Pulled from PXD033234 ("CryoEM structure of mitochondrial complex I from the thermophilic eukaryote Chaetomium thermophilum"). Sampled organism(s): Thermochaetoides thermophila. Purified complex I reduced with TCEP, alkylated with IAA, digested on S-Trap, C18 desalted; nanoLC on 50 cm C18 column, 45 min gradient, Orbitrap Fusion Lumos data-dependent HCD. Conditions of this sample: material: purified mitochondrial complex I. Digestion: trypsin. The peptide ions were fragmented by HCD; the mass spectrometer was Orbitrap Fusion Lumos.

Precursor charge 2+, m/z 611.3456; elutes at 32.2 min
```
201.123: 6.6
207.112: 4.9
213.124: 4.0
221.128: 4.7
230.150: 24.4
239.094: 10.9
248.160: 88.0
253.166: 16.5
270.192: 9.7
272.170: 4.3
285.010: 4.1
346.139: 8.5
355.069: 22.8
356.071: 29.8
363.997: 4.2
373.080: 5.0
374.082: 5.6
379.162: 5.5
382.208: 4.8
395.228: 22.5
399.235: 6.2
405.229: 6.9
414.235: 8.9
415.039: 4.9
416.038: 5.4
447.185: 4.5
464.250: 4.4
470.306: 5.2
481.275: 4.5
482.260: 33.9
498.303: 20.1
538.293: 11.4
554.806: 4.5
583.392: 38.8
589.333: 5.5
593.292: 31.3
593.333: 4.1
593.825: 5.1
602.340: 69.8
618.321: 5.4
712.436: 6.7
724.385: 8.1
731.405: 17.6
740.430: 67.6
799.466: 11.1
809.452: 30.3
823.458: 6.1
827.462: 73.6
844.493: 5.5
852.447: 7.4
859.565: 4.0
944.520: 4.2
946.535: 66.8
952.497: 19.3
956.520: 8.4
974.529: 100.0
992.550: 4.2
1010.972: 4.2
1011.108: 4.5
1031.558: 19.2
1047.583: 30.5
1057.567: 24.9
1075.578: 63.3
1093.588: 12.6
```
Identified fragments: 248.160 y2; 395.228 y3; 482.260 y4; 724.385 y6; 823.458 y7; 952.497 y8; 554.806 y9++; 270.192 b2; 399.235 b3; 498.303 b4; 740.430 b6; 827.462 b7; 414.235 b7++; 974.529 b8; 1075.578 b9; 538.293 b9++; 230.150 y2-H2O; 464.250 y4-H2O; 593.292 y5-H2O; 253.166 b2-NH3; 382.208 b3-NH3; 481.275 b4-NH3; 809.452 b7-H2O; 405.229 b7-H2O++; 956.520 b8-H2O; 1057.567 b9-H2O; 470.306 a4; 712.436 a6; 799.466 a7; 946.535 a8; 1047.583 a9; 602.340 precursor-H2O++
Proposed sequence: LREVIESFTK
Estimated confidence: 99%
Close rivals: none
Modified residues: none | Chemical formula: C55H92N14O17 | From protein: ATP synthase subunit alpha (CTHT_0073120, G0SHR7) | Location: 538-547 | Measured neutral mass: 1220.677 Da | Order taken from the database: I5-E6
Further peaks fit a co-eluting peptide: YSQIIAEATAR/2 at m/z 611.82, with 379.162 b3; 618.321 y6; 731.405 y7; 844.493 y8